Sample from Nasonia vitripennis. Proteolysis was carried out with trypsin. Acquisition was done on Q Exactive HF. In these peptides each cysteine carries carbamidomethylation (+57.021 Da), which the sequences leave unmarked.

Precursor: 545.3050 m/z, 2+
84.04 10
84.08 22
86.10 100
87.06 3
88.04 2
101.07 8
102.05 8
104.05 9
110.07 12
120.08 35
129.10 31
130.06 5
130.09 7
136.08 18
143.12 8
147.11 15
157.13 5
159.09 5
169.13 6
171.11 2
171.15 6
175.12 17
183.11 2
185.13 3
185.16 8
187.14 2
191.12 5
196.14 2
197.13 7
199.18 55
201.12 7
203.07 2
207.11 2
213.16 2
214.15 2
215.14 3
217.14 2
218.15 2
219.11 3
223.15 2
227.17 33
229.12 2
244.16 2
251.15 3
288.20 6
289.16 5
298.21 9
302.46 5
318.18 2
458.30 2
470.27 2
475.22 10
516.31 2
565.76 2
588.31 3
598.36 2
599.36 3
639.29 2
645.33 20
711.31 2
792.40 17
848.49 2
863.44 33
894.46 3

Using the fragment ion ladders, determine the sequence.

Since the precursor at m/z 545.3050 has charge 2+, its neutral mass is 1088.595 Da.

y ions read from the C-terminal end; the starting point is water plus a proton (19.018):
y1 175.12: +156.10 = R
y2 289.16: +114.04 = N
y? 475.22: +186.06 = maybe W, or A + D, or E + G; order not shown
y? 588.31: +113.09 = L/I
y? 645.33: +57.02 = G
y? 792.40: +147.07 = F
y? 863.44: +71.04 = A
Going from the last y ion to the whole peptide (MH+): 226.16 = perhaps L/I + L/I

b series, read from the N-terminus, starting from a proton (1.007):
b2 227.17: +226.16 = perhaps L/I + L/I
b3 298.21: +71.04 = A

These singly charged ions give only part of the sequence: {226.16}AFGL{186.06}NR. L = Leu or Ile.

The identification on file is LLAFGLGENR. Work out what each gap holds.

LL accounts for the 226.16 gap (calc. 226.168).
GE accounts for the 186.06 gap (calc. 186.064).
The peptide's calculated mass is 1088.598 Da.

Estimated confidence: very strong, 99%
Assigned peaks: immonium L/I at 86.10, a2 at 199.18, immonium F at 120.08, b2 at 227.17, y8 at 863.44, y6 at 645.33, y1 at 175.12, y7 at 792.40, immonium E-H2O at 84.04, y4 at 475.22, b3 at 298.21, immonium E at 102.05, int GL-CO at 143.12, y2 at 289.16, int AF-CO at 191.12, int LA-CO at 157.13, immonium N at 87.06, int LA at 185.13, y5 at 588.31, int AF at 219.11, int GL at 171.11, int FGL at 318.18